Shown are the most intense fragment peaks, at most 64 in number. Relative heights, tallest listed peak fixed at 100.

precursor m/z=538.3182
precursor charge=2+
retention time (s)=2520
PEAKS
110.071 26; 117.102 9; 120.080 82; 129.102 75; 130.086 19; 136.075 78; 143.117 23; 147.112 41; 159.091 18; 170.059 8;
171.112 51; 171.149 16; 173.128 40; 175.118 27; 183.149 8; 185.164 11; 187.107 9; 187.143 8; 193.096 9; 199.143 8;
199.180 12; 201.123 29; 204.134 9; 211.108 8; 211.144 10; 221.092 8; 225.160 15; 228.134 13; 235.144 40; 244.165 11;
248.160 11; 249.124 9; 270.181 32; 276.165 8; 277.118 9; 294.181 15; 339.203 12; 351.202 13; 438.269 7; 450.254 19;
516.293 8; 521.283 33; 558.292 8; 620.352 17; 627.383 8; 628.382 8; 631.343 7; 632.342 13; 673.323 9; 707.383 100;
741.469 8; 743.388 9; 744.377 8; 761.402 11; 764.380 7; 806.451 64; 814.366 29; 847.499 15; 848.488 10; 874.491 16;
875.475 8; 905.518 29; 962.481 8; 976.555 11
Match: VAVVSVAGAFR
ID confidence: firm, 99%
Modifications: none
Elemental formula: C49H82N14O13
Error: +3.0 ppm
Explained intensity: 38%
Bonds covered: 7 of 10
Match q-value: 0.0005
Neutral mass: 1074.622 Da
Ions assigned: y7 = 707.383; immonium F = 120.080; y8 = 806.451; b2 = 171.112; y5 = 521.283; b3 = 270.181; y9 = 905.518; y1 = 175.118; a2 = 143.117; y6 = 620.352; internal VAG = 228.134; y10 = 976.555; b5-H2O = 438.269

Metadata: The sample: organism: Meandrina meandrites; material: coral nubbin (tissue with skeleton). Digestion: trypsin. MS/MS acquired on Orbitrap Fusion Lumos.